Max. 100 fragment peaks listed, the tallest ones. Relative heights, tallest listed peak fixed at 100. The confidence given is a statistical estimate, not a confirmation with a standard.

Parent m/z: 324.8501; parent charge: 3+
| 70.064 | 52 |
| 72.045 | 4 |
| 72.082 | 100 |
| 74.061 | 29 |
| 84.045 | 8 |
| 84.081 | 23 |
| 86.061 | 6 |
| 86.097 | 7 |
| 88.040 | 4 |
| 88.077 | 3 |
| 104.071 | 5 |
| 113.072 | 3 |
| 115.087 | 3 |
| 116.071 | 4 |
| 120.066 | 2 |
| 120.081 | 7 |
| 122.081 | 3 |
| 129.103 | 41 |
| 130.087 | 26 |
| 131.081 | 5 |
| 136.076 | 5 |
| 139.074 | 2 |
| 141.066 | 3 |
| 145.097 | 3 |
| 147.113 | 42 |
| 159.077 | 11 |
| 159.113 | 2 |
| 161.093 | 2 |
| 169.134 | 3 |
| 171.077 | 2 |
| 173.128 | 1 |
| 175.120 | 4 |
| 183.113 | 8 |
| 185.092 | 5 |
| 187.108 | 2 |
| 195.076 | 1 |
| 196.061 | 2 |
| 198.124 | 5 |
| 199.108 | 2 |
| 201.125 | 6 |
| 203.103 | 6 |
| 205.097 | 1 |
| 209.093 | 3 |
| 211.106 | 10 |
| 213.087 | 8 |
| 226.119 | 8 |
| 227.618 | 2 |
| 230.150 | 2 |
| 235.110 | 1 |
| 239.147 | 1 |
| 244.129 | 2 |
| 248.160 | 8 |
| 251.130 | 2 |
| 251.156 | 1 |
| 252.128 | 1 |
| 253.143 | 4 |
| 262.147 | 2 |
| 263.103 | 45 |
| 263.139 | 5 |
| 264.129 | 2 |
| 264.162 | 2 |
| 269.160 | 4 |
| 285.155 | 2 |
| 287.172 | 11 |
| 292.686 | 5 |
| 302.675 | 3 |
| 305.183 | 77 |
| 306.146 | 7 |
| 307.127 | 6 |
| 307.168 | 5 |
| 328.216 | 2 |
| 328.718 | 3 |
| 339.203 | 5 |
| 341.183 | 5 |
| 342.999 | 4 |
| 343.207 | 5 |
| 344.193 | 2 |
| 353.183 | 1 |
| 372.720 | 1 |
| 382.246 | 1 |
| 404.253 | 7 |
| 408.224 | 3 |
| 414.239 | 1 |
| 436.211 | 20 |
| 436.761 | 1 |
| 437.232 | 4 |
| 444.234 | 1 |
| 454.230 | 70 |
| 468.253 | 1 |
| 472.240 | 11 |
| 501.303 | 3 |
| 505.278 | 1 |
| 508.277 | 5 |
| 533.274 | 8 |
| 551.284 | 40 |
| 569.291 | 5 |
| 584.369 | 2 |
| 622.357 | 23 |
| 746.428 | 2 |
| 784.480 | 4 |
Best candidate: EVKDPVGTK
Estimated confidence: almost certain
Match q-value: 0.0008
Organism: Homo sapiens
Precursor neutral mass: 971.528 Da
Stretches of unproven order: E1-V2, K3-D4
Fragment ions:
70.064,Imm-P
72.082,Imm-V
74.061,y1^2
84.045,Imm-E-H2O
84.081,Imm-K-NH3
88.040,Imm-D
116.071,y2-NH3^2
129.103,y1-H2O
130.087,y1-NH3
131.081,int. GT-CO
141.066,int. GT-H2O
147.113,y1
159.077,int. GT
185.092,int. DP-CO
201.125,a2
211.106,b2-H2O
213.087,int. DP
227.618,b4-H2O^2
230.150,y2-H2O
244.129,int. KD
248.160,y2
251.156,y5^2
285.155,b5^2
287.172,y3-H2O
305.183,y3
339.203,b3-H2O
341.183,int. KDP
372.720,y7^2
404.253,y4
454.230,b4-H2O
472.240,b4
501.303,y5
551.284,b5-H2O
569.291,b5

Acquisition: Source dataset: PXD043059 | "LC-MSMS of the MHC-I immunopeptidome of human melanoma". Sample origin: Homo sapiens. Sample conditions: extract: MHC class I immunoprecipitated peptides. The analysis was done without digesting the sample with a protease. Mass spectrometer: orbitrap.